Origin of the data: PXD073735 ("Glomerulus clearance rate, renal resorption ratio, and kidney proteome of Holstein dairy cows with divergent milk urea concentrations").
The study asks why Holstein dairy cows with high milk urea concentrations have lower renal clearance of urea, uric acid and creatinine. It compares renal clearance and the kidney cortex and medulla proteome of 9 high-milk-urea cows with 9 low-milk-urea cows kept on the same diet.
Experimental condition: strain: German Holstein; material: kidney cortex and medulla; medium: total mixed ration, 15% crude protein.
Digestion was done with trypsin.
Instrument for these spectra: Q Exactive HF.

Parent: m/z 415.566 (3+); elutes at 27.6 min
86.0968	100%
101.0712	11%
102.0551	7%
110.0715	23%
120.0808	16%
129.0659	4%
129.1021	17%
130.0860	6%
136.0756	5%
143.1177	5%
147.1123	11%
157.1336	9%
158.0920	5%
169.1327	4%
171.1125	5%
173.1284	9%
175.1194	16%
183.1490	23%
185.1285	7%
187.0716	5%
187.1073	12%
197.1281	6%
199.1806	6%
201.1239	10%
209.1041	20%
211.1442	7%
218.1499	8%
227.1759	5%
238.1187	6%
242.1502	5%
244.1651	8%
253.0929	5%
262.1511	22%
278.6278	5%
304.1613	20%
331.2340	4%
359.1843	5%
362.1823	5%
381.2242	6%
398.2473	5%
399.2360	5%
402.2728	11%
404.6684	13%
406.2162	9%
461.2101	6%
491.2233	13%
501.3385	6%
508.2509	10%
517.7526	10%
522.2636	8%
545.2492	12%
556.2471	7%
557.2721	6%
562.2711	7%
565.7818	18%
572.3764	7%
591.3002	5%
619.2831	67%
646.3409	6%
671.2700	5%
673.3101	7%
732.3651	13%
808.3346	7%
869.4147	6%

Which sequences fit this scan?
RAMGEQAVALAK (99%)

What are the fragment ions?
{"86.0968": "Imm-L/I", "101.0712": "Imm-Q", "102.0551": "Imm-E", "129.1021": "y1-H2O", "130.0860": "y1-NH3", "147.1123": "y1", "201.1239": "y2-NH3", "218.1499": "y2", "242.1502": "int. AVA", "331.2340": "y3", "359.1843": "b3", "402.2728": "y4", "501.3385": "y5", "545.2492": "b5", "572.3764": "y6", "673.3101": "b6"}

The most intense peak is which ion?
m/z 86.0968 is labelled Imm-L/I, which refers to the immonium ion of leucine or isoleucine.

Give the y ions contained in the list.
y1, y2, y3, y4, y5 and y6.

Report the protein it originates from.
Propionyl-CoA carboxylase alpha chain, mitochondrial (PCCA, A0A3Q1LYL5), residues 314 to 325.

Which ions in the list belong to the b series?
b3, b5 and b6.